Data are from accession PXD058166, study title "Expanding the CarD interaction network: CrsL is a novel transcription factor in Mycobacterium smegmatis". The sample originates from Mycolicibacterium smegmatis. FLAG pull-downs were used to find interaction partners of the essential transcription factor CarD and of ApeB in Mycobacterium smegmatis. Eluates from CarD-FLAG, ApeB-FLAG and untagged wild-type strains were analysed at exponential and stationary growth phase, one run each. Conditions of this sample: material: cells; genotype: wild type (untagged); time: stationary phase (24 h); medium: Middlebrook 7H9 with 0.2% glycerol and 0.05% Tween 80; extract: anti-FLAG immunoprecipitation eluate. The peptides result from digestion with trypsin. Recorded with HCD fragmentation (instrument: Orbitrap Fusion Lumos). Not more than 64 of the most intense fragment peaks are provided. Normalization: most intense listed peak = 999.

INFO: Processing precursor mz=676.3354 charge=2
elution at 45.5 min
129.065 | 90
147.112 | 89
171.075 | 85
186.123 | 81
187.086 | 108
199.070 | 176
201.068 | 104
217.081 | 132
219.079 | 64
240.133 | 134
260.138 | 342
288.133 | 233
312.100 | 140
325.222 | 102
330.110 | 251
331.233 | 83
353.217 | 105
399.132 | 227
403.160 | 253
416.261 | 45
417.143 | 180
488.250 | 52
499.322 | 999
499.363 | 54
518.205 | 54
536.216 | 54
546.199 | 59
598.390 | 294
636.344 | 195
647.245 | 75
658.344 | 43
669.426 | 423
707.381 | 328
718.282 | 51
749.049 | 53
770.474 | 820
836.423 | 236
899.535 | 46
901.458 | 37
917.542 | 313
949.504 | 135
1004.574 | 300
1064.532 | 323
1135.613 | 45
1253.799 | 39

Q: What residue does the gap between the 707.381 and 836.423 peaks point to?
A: Measured gap 129.042 versus residue mass 129.043: a match to glutamate (E).

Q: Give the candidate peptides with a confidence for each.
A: TWDLEAGYIQR (confidence 99%)

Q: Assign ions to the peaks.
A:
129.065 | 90 unassigned
147.112 | 89 unassigned
171.075 | 85 unassigned
186.123 | 81 unassigned
187.086 | 108 unassigned
199.070 | 176 unassigned
201.068 | 104 unassigned
217.081 | 132 unassigned
219.079 | 64 unassigned
240.133 | 134 unassigned
260.138 | 342 a2
288.133 | 233 b2
312.100 | 140 unassigned
325.222 | 102 unassigned
330.110 | 251 unassigned
331.233 | 83 unassigned
353.217 | 105 unassigned
399.132 | 227 unassigned
403.160 | 253 b3
416.261 | 45 y3
417.143 | 180 unassigned
488.250 | 52 unassigned
499.322 | 999 unassigned
499.363 | 54 unassigned
518.205 | 54 unassigned
536.216 | 54 unassigned
546.199 | 59 unassigned
598.390 | 294 unassigned
636.344 | 195 y5
647.245 | 75 unassigned
658.344 | 43 unassigned
669.426 | 423 unassigned
707.381 | 328 y6
718.282 | 51 unassigned
749.049 | 53 unassigned
770.474 | 820 unassigned
836.423 | 236 y7
899.535 | 46 unassigned
901.458 | 37 unassigned
917.542 | 313 unassigned
949.504 | 135 y8
1004.574 | 300 unassigned
1064.532 | 323 y9
1135.613 | 45 unassigned
1253.799 | 39 unassigned

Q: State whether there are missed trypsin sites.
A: The peptide contains none.

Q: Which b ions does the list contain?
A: b2 and b3.

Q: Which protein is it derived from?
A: Flavin-binding monooxygenase (MSMEI_1992, I7FI54), residues 437 to 447.